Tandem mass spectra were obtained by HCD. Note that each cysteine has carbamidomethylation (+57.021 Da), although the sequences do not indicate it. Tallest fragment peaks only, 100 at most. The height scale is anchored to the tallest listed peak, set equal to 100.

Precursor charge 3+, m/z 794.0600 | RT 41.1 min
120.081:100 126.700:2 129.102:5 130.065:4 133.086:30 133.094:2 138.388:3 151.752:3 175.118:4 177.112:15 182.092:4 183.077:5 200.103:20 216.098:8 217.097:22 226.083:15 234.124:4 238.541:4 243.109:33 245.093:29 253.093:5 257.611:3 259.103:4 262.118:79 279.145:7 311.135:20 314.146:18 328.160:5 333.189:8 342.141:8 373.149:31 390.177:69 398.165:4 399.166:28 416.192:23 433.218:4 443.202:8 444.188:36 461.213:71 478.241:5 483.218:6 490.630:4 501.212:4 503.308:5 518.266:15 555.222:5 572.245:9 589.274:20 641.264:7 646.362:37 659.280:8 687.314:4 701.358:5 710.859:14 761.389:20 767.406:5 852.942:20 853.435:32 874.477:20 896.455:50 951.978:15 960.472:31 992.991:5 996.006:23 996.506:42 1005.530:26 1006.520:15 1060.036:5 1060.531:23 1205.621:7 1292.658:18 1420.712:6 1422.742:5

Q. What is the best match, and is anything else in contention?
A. FNQAQSGNIQSTVMLDKQ[Deamidated]KEL (confidence 0.90)

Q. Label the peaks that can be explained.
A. 120.081 -> imm(F) | 262.118 -> b2 | 461.213 -> b4 | 390.177 -> b3 | 896.455 -> y16²⁺ | 996.506 -> y18²⁺ isotope | 444.188 -> b4-NH3 | 243.109 -> NQ internal | 960.472 -> b9 | 373.149 -> b3-NH3 | 245.093 -> b2-NH3 | 1005.530 -> y8 | 996.006 -> y18²⁺ | 1060.531 -> b19²⁺ | 852.942 -> y15²⁺ | 200.103 -> QA internal | 589.274 -> b5 | 874.477 -> y7 | 1292.658 -> y11 | 314.146 -> NQA internal | 951.978 -> y17-NH3²⁺ | 710.859 -> y12²⁺ | 572.245 -> b5-NH3 | 659.280 -> b6-NH3 | 443.202 -> b4-H2O | 216.098 -> QS internal | 1205.621 -> y10 | 1420.712 -> y12 | 1060.036 -> y19²⁺ | 328.160 -> QAQ internal | 767.406 -> y13²⁺ | 259.103 -> SGN internal | 433.218 -> a4 | 234.124 -> a2

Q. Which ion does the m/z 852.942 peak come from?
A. m/z 852.942, ion y15²⁺, the last 15 residues (GNIQSTVMLDKQKEL), charge 2+.

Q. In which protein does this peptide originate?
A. Signal transducer and activator of transcription 1-alpha/beta (STAT1, P42224), residues 122 to 142.

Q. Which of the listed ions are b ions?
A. b2, b3, b4, b5, b9 and b19.

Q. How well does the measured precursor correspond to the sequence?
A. We calculate m/z 794.0653, so the error is -6.7 ppm.